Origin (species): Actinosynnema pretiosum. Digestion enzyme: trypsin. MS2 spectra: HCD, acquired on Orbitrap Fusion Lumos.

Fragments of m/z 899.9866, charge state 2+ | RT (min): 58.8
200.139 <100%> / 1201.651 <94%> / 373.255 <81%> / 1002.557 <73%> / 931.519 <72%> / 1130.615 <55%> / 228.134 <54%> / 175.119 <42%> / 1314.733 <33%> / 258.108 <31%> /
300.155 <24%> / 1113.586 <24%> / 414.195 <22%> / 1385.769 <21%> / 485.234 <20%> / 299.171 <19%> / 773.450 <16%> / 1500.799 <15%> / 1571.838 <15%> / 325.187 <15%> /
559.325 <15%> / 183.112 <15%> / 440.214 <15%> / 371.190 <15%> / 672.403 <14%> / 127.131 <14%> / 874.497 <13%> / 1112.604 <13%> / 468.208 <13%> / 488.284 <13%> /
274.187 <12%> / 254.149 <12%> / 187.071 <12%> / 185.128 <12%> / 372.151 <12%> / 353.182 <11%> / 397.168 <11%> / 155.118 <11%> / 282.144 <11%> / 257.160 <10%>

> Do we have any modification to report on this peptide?
No, nothing to report.

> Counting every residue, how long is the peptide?
Length: 18 residues.

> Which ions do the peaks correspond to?
175.119 (y1 +R); 274.187 (y2 +V); 373.255 (y3 +V); 488.284 (y4 +D); 672.403 (y6 +LA); 773.450 (y7 +T); 874.497 (y8 +T); 931.519 (y9 +G); 1002.557 (y10 +A); 1130.615 (y11 +Q); 1201.651 (y12 +A); 1314.733 (y13 +L); 1385.769 (y14 +A); 1500.799 (y15 +D); 1571.838 (y16 +A); 228.134 (b2 +NI); 299.171 (b3 +A); 414.195 (b4 +D); 485.234 (b5 +A); 257.160 (y2-NH3); 1112.604 (y11-H2O); 1113.586 (y11-NH3); 282.144 (b3-NH3); 397.168 (b4-NH3); 468.208 (b5-NH3); 200.139 (a2); 185.128 (int IA); 187.071 (int AD); 258.108 (int ADA); 300.155 (int IAD); 371.190 (int IADA)

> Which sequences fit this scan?
#1 NIADALAQAGTTLADVVR - almost certain